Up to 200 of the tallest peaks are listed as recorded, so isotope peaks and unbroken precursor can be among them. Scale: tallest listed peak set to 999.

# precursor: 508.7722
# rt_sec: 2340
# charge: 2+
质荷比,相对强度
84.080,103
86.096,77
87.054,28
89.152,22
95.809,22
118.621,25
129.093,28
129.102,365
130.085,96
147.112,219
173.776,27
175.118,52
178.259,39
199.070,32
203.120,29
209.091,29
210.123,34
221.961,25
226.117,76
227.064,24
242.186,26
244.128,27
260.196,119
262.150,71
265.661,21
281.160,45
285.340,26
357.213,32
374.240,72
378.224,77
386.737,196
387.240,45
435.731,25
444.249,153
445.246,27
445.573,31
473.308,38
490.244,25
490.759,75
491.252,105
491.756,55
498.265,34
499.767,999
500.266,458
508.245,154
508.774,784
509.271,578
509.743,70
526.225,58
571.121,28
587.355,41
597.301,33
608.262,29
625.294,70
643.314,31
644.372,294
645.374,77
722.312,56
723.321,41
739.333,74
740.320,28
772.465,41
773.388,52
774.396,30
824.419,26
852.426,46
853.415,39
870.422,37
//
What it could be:
* EDKGNVNLK 0.99
Mods: none
Formula: C42H73N13O16
Calculated monoisotopic mass: 1015.5298 Da
Explained intensity: 77%
Cleavages seen: 8 of 8
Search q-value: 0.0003
Observed mass: 1015.530 Da
Annotated peaks: 84.080 is imm. K-NH3; 86.096 is imm. L/I; 87.054 is imm. N; 129.102 is y1-H2O; 130.085 is y1-NH3; 147.112 is y1; 227.064 is b2-H2O; 242.186 is y2-H2O; 244.128 is DK internal; 260.196 is y2; 357.213 is y3-NH3; 374.240 is y3; 378.224 is y7-NH3²⁺; 386.737 is y7²⁺; 387.240 is y7²⁺ M+1; 435.731 is y8-NH3²⁺; 444.249 is y8²⁺; 473.308 is y4; 499.767 is prec-H2O²⁺; 500.266 is prec-H2O²⁺ M+1; 508.774 is prec²⁺; 509.271 is prec²⁺ M+1; 526.225 is b5-H2O; 587.355 is y5; 625.294 is b6-H2O; 644.372 is y6; 645.374 is y6 M+1; 739.333 is b7-H2O; 740.320 is b7-NH3; 772.465 is y7; 852.426 is b8-H2O; 870.422 is b8

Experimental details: Sample details: organism: Saccharomyces cerevisiae. The peptides come from proteins digested with trypsin. Note that fragmentation was by HCD.